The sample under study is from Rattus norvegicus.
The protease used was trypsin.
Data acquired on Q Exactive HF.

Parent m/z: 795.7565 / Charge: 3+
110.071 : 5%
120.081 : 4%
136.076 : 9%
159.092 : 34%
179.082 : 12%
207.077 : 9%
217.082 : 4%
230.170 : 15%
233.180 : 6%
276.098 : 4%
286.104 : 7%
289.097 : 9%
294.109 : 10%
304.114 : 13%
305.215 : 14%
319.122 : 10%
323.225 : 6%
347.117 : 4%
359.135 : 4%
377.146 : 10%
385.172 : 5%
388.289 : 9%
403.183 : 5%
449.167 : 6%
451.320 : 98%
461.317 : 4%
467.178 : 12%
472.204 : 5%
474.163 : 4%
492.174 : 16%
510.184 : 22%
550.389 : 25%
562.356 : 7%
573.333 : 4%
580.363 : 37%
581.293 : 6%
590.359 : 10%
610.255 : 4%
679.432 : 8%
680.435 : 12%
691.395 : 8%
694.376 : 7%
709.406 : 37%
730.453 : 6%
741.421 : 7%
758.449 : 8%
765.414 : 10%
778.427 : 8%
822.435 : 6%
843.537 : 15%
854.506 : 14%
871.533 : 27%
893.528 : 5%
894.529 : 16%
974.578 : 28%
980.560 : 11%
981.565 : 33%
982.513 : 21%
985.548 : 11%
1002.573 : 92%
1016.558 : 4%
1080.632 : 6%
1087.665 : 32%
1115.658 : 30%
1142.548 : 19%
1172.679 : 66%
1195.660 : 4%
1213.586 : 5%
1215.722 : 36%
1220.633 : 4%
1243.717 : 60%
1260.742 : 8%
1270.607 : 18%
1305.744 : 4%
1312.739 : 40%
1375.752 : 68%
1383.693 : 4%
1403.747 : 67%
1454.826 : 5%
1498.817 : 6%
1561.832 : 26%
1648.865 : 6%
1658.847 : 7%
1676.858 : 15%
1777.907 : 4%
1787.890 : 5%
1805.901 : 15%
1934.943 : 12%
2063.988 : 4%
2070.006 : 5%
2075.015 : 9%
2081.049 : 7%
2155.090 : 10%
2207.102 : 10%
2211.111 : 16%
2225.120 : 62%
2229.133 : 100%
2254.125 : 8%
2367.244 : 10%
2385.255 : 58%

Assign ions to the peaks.
- y1 +K[TMTpro], 451.320
- y2 +E, 580.363
- y3 +E, 709.406
- y5 +WS, 982.513
- y6 +C[Carbamidomethyl], 1142.548
- y7 +A, 1213.586
- y8 +G, 1270.607
- y9 +I, 1383.693
- b1 +[TMTpro]-R, 461.317
- b2 +E, 590.359
- b4 +PA, 758.449
- b5 +L, 871.533
- b6 +M, 1002.573
- b7 +I, 1115.658
- b8 +G, 1172.679
- b9 +A, 1243.717
- b10 +C[Carbamidomethyl], 1403.747
- b12 +WS, 1676.858
- b13 +E, 1805.901
- b14 +E, 1934.943
- y2-H2O, 562.356
- y3-H2O, 691.395
- y4-H2O, 778.427
- y13-H2O, 1777.907
- b2-NH3, 573.333
- b4-NH3, 741.421
- b5-NH3, 854.506
- b6-NH3, 985.548
- b12-H2O, 1658.847
- b13-H2O, 1787.890
- a4, 730.453
- a5, 843.537
- a6, 974.578
- a7, 1087.665
- a9, 1215.722
- a10, 1375.752
- a12, 1648.865
- parent, 2385.255
- int. SE, 217.082
- int. GAC[Carbamidomethyl], 289.097
- int. C[Carbamidomethyl]W-CO, 319.122
- int. C[Carbamidomethyl]W, 347.117
- Imm-W, 159.092
- tag ion, 305.215

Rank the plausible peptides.
[TMTpro]-REPALMIGAC[Carbamidomethyl]WSEEK[TMTpro]
Reliability: 0.99